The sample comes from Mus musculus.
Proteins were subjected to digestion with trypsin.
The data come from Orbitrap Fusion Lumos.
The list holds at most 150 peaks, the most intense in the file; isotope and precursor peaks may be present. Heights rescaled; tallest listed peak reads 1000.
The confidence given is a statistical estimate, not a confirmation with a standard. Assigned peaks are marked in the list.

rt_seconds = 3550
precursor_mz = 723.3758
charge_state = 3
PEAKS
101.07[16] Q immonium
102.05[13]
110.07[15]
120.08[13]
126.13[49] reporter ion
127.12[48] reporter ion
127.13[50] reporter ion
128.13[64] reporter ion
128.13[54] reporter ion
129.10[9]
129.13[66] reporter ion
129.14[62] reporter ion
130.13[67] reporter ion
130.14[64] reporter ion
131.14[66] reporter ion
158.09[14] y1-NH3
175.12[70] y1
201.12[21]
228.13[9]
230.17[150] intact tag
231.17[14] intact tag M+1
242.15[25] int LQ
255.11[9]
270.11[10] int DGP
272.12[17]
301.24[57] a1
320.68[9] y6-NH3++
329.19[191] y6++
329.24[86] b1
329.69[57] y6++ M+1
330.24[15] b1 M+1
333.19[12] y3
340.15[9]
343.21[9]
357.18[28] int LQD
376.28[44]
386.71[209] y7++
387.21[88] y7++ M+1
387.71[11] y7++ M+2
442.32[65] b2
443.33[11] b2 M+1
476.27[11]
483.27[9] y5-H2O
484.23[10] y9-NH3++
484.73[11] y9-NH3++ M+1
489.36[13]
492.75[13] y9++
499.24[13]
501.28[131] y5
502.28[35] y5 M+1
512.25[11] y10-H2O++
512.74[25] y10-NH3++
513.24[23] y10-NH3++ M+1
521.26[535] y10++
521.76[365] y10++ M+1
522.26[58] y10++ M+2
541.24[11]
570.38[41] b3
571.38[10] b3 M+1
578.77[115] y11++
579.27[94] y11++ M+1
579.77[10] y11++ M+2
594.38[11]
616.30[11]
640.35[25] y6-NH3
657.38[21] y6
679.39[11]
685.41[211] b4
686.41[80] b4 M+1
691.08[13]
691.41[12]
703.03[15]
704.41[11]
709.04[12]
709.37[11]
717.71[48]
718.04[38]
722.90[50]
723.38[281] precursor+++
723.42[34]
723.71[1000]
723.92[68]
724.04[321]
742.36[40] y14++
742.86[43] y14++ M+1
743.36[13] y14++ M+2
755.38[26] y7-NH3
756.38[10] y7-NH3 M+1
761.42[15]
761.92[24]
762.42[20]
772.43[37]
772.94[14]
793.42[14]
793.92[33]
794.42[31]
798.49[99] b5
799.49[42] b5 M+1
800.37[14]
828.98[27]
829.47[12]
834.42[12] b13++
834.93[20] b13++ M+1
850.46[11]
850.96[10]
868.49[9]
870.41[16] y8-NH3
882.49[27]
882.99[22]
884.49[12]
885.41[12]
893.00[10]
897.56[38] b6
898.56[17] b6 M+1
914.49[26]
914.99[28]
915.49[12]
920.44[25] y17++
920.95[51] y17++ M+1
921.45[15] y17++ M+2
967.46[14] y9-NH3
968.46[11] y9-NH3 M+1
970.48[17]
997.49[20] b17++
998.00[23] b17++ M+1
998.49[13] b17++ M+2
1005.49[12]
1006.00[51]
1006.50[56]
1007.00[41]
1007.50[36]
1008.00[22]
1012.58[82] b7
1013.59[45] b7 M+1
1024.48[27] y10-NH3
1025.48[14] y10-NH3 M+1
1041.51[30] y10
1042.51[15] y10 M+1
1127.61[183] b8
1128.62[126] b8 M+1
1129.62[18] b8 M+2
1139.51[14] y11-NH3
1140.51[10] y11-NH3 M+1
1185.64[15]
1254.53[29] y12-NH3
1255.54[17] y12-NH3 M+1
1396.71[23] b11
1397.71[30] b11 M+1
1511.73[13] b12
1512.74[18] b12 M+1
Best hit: [+229.1629]-VLQDLVN[+0.9840]DGPDDRPAGTR
Match confidence: 99%
Modified residues: a TMT 6/10/11-plex tag on the N-terminus and deamidation on N7
Chemical formula: C88[13C]4H151N26[15N]O33
Calculated monoisotopic mass: 2167.1072 Da
Precursor error: -0.8 ppm
Cleavages seen: 14 of 17
Protein: PDZ and LIM domain protein 3 (Pdlim3, O70209)
Location: 207-224
Organism: Mus musculus
Measured neutral mass: 2167.106 Da
Order not shown by the fragments: P10-D11, P14-A15, G16-T17